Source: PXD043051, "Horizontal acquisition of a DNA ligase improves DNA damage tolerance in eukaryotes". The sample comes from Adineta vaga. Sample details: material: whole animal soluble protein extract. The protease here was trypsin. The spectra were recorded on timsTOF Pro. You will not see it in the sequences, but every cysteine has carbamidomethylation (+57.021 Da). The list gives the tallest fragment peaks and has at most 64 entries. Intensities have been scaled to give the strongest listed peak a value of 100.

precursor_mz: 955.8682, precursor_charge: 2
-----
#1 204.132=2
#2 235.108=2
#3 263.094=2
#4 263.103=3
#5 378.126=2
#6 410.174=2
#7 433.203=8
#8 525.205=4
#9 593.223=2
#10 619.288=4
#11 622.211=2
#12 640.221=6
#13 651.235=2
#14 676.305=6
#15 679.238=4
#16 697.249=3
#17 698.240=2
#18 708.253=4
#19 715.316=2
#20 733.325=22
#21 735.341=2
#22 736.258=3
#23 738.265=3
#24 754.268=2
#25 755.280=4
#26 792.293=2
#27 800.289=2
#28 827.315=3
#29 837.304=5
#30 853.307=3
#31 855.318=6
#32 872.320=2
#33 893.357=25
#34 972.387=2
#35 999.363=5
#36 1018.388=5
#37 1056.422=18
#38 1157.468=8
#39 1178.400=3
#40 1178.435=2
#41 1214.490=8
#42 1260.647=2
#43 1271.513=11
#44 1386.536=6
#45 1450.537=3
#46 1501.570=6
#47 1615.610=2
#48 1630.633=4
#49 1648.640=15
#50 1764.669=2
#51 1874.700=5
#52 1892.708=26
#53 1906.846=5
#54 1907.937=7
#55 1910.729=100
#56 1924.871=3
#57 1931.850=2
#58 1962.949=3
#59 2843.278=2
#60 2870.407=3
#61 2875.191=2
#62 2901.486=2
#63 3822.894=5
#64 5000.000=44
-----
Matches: {"FDFDDGGTYCGGWNDGK": 0.99}
Formula: C83H107N21O30S
Calculated monoisotopic mass: 1909.7213 Da
Explained intensity: 65%
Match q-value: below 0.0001
Neutral mass: 1909.722 Da
Residues whose order the peaks leave open: F1-D2, N14-D15, G16-K17
Annotation:
1910.729  precursor
893.357  y8
733.325  y7
1056.422  y9
1648.640  y15
1271.513  y12
433.203  y4
1214.490  y11
1157.468  y10
676.305  y6
640.221  b5
855.318  b8
1386.536  y13
1501.570  y14
1018.388  b9
837.304  b8-H2O
1630.633  y15-H2O
679.238  b6-H2O
619.288  y5
525.205  b4
263.103  b2
1178.400  b10
697.249  b6
736.258  b7-H2O
622.211  b5-H2O
204.132  y2
410.174  b3
235.108  a2
715.316  y7-H2O
754.268  b7